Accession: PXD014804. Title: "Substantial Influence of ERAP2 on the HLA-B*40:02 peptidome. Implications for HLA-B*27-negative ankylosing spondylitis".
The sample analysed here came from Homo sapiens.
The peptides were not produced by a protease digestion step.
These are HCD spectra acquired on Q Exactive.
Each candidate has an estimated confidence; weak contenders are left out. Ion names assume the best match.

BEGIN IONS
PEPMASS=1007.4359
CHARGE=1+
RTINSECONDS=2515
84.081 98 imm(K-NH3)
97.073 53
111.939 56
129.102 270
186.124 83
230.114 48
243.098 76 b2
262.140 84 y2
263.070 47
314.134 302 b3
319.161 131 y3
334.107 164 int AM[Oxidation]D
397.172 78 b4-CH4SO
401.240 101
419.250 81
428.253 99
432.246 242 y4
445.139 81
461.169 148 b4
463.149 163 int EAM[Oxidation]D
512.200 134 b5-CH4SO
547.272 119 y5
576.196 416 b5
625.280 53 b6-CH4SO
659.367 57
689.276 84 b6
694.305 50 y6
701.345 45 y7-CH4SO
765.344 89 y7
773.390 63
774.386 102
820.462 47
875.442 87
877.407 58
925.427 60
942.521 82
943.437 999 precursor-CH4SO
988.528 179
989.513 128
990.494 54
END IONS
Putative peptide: [Acetyl]-AEAM[Oxidation]DLGKD
Estimated confidence: confident, 99%
Formula: C40H66N10O18S
Explained intensity: 65%
Backbone bonds with an ion: 6 of 8
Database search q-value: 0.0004
Protein match: Telomeric repeat-binding factor 2-interacting protein 1 (TERF2IP, Q9NYB0)
Location: 2-10
Protein's organism: Homo sapiens
Observed mass: 1006.429 Da